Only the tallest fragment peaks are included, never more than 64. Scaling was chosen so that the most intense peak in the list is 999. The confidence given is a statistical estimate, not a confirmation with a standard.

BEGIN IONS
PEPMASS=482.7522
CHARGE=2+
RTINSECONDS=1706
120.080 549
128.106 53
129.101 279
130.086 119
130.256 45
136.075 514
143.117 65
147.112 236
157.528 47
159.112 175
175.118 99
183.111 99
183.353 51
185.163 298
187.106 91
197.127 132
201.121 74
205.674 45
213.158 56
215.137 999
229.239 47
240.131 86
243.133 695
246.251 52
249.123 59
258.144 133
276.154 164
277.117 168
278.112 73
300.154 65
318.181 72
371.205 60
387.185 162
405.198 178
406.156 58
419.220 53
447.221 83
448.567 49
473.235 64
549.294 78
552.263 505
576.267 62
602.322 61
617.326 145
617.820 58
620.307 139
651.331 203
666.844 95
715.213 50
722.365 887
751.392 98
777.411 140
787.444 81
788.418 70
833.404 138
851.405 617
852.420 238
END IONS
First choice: IEAVFEEK
Posterior probability: 99%
Modified residues: none
Formula: C44H69N9O15
Monoisotopic mass: 963.4913 Da
Bond coverage: 7 of 7
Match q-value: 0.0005
Source protein: EEA1 (eea-1, G5ED80)
Taxon: Caenorhabditis elegans
Identified fragments:
120.08 → imm(F)
129.10 → y1-H2O
130.09 → y1-NH3
147.11 → y1
215.14 → a2
243.13 → b2
249.12 → int FE-CO
258.14 → y2-H2O
276.15 → y2
277.12 → int FE
300.15 → int EAV
318.18 → int AVF
387.19 → y3-H2O
405.20 → y3
406.16 → int FEE
447.22 → int EAVF
552.26 → y4
651.33 → y5
722.37 → y6
833.40 → y7-H2O
851.41 → y7

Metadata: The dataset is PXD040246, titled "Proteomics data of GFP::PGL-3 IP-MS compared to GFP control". The sample derives from Caenorhabditis elegans. The sample: material: embryos; treatment: heat stress (26 °C); extract: GFP-Trap immunoprecipitation. Digest: trypsin. Mass spectrometer Orbitrap Exploris 480, fragmentation HCD.